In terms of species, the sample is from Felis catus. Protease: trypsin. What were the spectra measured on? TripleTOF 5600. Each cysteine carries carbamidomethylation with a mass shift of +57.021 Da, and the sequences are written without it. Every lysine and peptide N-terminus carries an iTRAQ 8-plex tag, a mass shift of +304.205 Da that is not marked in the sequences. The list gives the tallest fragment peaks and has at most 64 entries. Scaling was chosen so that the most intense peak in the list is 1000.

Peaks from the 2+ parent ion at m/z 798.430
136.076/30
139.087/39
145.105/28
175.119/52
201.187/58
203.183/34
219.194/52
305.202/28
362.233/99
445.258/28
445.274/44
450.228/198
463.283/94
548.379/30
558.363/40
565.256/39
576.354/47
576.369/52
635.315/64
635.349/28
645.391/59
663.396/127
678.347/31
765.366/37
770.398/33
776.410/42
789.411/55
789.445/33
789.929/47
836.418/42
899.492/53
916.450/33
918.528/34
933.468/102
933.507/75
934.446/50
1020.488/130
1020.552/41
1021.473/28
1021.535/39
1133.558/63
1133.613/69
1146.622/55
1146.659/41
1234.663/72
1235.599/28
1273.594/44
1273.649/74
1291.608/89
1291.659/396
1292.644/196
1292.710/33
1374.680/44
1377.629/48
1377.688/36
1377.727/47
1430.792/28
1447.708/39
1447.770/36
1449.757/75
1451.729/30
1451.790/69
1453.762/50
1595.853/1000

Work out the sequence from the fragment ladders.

The precursor has m/z 798.430 and charge 2+, which gives a neutral mass of 1594.845 Da.

We read the y series from the C-terminus, starting from water plus a proton (19.018):
y1 175.119: +156.101 = R
y? 450.228: +275.109 = a gap, perhaps F + Q, or M(+15.99) + Q
y? 565.256: +115.028 = D
y? 678.347: +113.091 = L/I
y? 765.366: +87.019 = S
y? 836.418: +71.052 = A
y? 933.468: +97.050 = P
y? 1020.488: +87.020 = S
y? 1133.558: +113.070 = L/I
Difference between MH+ and the last y ion: 462.29 = an unread stretch

The b ions, taken from the N-terminus, build up from a proton (1.007):
b1 362.233: +361.226 = G with the terminal +304.21
b2 463.283: +101.050 = T
b3 576.369: +113.086 = L/I
b4 663.396: +87.027 = S
b? 918.528: +255.132 = an unread stretch
b? 1146.622: +228.094 = a gap, perhaps D + L/I, or E + V, or M + P, or N + N

So far the sequence reads GTLSPASLD{275.109}R, with masses in place of the unread parts. Any L could be I.

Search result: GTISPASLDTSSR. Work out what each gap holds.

The gap of 275.109 is TSS, calculated 275.112.
Calculated mass 1594.847 Da; observed 1594.845 Da.

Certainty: 99%
Fragment ions:
y1: 175.12
y4: 450.23
y5: 565.26
y6: 678.35
y7: 765.37
y8: 836.42
y9: 933.47
y10: 1020.49
y11: 1133.56
b1: 362.23
b2: 463.28
b3: 576.37
b4: 663.40
b7: 918.53
b9: 1146.62
y9-NH3: 916.45
b2-H2O: 445.27
b3-H2O: 558.36
b4-H2O: 645.39
a3: 548.38
precursor-H2O²⁺: 789.41
precursor-NH3²⁺: 789.93
precursor: 1595.85